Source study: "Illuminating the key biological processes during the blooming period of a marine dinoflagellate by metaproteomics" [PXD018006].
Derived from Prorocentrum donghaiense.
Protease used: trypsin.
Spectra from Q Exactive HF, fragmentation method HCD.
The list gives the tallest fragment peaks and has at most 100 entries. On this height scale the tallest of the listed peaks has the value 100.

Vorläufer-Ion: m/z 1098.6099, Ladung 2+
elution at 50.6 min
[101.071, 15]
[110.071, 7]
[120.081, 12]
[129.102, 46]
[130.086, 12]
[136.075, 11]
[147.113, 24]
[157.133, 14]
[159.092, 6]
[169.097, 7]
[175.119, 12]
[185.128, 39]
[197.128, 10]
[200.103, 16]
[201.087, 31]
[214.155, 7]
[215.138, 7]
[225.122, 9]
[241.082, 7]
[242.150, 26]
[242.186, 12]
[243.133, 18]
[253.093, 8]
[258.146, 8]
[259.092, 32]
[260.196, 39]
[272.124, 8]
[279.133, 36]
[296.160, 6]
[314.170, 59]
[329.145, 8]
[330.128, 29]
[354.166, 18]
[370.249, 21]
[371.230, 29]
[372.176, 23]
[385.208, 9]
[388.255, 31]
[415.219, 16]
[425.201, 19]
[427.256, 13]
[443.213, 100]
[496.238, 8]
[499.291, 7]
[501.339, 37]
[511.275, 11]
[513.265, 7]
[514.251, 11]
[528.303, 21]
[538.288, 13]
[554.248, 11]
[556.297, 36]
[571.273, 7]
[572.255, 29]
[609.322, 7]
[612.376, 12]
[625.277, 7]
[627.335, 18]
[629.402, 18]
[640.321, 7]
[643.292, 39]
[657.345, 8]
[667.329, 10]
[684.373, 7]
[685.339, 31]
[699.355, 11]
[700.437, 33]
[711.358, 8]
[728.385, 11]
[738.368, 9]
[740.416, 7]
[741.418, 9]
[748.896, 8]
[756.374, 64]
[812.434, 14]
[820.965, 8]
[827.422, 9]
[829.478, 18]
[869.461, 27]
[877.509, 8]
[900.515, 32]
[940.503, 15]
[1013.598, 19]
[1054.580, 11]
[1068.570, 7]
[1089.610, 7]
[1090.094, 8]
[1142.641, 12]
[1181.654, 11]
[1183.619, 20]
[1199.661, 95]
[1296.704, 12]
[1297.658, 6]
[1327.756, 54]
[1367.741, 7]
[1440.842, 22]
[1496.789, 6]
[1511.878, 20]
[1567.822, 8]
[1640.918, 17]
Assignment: no reliable match